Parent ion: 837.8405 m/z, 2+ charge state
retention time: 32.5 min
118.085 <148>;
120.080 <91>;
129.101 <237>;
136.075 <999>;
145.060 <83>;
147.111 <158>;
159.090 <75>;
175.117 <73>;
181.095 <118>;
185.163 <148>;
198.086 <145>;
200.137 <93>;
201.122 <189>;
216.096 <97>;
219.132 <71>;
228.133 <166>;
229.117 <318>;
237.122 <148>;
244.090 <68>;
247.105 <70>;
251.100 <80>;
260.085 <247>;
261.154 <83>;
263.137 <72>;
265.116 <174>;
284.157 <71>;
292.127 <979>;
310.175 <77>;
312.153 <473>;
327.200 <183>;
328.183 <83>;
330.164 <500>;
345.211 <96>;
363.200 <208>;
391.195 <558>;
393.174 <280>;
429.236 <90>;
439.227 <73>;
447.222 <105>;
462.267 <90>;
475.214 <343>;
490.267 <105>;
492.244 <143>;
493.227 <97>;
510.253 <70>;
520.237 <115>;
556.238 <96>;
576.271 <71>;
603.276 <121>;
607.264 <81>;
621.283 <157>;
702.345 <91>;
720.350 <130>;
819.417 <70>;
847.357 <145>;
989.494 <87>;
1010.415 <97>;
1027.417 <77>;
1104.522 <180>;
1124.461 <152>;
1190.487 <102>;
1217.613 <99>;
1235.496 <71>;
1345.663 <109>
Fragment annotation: 147.111 (y1 +K) | 310.175 (y2 +Y) | 556.238 (y4 +DM) | 847.357 (y6 +YQ) | 1010.415 (y7 +Y) | 1124.461 (y8 +N) | 145.060 (b2 +SG) | 260.085 (b3 +D) | 129.101 (y1-H2O) | 1235.496 (y9-NH3) | 136.075 (Y immonium)
What it could be: {"SGDYQNYYQDMYK": "very high, 98%"}
Chemical formula: C74H99N17O26S
Error: -0.2 ppm
Explained intensity: 22%
Cleavages seen: 8 of 12
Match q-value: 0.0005
Order taken from the database: S1-G2, Y4-Q5, Y8-Q9, D10-M11

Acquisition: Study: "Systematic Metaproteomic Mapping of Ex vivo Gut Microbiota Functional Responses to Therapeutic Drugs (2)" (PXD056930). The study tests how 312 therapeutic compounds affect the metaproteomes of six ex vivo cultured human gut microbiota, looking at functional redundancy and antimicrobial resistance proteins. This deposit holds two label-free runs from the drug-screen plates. Experimental condition: organism: human gut metagenome; material: feces (ex vivo cultured gut microbiota). Proteins were proteolysed with trypsin. Instrument: Orbitrap Exploris 480, HCD.